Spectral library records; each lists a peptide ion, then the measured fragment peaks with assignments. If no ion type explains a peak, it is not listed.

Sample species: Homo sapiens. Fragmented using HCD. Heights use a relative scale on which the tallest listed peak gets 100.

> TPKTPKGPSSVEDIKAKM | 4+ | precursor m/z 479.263
Mz: 102.0550; rel_int: 20.69; id: Imm-E | Mz: 104.0528; rel_int: 27.38; id: Imm-M | Mz: 150.0580; rel_int: 28.98; id: y1 | Mz: 171.1128; rel_int: 40.18; id: a2
Mz: 295.6883; rel_int: 100.00; id: y5 2+ | Mz: 327.2032; rel_int: 37.72; id: b3 | Mz: 349.1885; rel_int: 35.49; id: y3 | Mz: 428.2535; rel_int: 39.88; id: b4
Mz: 477.2885; rel_int: 60.92; id: y4 | Mz: 540.8140; rel_int: 21.90; id: b11 2+ | Mz: 602.8190; rel_int: 21.34; id: y11 2+ | Mz: 662.8412; rel_int: 55.59; id: b13 2+
Mz: 705.3918; rel_int: 21.70; id: y6 | Mz: 834.4393; rel_int: 24.38; id: y7
P(correct): 99%

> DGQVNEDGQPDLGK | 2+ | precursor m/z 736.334
Mz: 129.1021; rel_int: 5.34; id: y1-H2O | Mz: 147.1122; rel_int: 3.32; id: y1 | Mz: 173.0552; rel_int: 9.29; id: b2 | Mz: 186.0864; rel_int: 4.64; id: internal GQ
Mz: 204.1337; rel_int: 25.35; id: y2 | Mz: 213.0867; rel_int: 4.08; id: internal PD | Mz: 283.1037; rel_int: 22.02; id: b3-H2O | Mz: 301.1128; rel_int: 83.96; id: b3
Mz: 317.2170; rel_int: 23.49; id: y3 | Mz: 400.1805; rel_int: 21.36; id: b4 | Mz: 497.1977; rel_int: 7.17; id: b5-NH3 | Mz: 529.2961; rel_int: 100.00; id: y5
Mz: 626.2450; rel_int: 6.59; id: b6-NH3 | Mz: 714.3762; rel_int: 22.18; id: y7 | Mz: 829.3975; rel_int: 44.07; id: y8 | Mz: 958.4485; rel_int: 23.70; id: y9
Mz: 1072.4907; rel_int: 70.83; id: y10 | Mz: 1171.5552; rel_int: 30.41; id: y11
P(correct): 99%